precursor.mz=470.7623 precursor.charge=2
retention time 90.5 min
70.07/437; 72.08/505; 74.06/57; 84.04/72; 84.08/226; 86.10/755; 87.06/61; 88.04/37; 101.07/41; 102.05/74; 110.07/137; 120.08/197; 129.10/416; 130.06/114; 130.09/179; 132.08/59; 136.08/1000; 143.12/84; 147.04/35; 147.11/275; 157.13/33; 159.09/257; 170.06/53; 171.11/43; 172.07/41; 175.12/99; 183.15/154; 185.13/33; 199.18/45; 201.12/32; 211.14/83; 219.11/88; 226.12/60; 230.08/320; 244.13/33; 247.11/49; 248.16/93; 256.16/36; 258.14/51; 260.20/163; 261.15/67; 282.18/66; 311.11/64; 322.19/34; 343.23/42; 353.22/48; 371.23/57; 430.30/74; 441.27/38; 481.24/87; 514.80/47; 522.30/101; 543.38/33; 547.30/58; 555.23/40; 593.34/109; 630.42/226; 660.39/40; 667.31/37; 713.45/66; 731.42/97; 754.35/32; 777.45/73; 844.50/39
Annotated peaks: y1 at 147.11; y2 at 260.20; y4 at 430.30; y5 at 543.38; y6 at 630.42; y7 at 777.45; b2 at 311.11; y1-H2O at 129.10; y1-NH3 at 130.09; y7-CH4SO at 713.45; b2-CH4SO at 247.11; internal SLG at 258.14; internal SLGI at 371.23; immonium K-NH3 at 84.08; immonium L/I at 86.10; immonium Y at 136.08
Call: YM[+15.9949]SLGILK
Chance of being right: 99%
Mods: oxidation on M2
Elemental formula: C43H73N9O12S
Monoisotopic mass: 939.5099 Da
Precursor error: +0.1 ppm
Explained intensity: 46%

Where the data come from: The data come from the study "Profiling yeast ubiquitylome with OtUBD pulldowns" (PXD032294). Sampled organism(s): Saccharomyces cerevisiae. Cleavage enzyme: trypsin. MS used: Q Exactive.